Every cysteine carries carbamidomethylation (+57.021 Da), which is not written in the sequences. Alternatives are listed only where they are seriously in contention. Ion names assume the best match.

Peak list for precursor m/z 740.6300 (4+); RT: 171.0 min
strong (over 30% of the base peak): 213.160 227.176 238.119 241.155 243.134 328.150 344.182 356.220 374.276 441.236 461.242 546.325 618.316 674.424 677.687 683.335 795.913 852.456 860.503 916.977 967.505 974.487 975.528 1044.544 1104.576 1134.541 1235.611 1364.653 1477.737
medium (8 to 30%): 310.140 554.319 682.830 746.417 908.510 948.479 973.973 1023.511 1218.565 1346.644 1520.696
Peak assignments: y3 = 374.276 | y5 = 546.325 | y6 = 674.424 | y7 = 860.503 | y8 = 975.528 | y9 = 1104.576 | y10 = 1235.611 | y11 = 1364.653 | y11^2 = 682.830 | y12 = 1477.737 | y13^2 = 795.913 | y14^2 = 852.456 | y15^2 = 916.977 | y16^2 = 967.505 | y17^3 = 677.687 | y18^2 = 1044.544 | b2 = 243.134 | y11-H2O = 1346.644 | internal-LL = 227.176 | internal-PTE-H2O = 310.140 | internal-PTE = 328.150 | internal-TEL = 344.182 | internal-ELL = 356.220 | internal-PTEL = 441.236 | internal-PTELL = 554.319 | y11^2 iso1 = 683.335
Peptide: (ac)-ISQLTRMGPTELLIEMEDWKGDKVK
Est. probability: 90%
Precursor mass error: -9.6 ppm | Explained intensity: 74% | Taxon: Homo sapiens

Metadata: Species sampled: Homo sapiens. Sample details: material: colon mucosa biopsy (sigmoid); clinical group: ulcerative colitis (non-inflamed tissue); method: nanoLC C18, Q Exactive Plus, positive DDA, label-free. The digestion used trypsin. Ion dissociation was performed by HCD.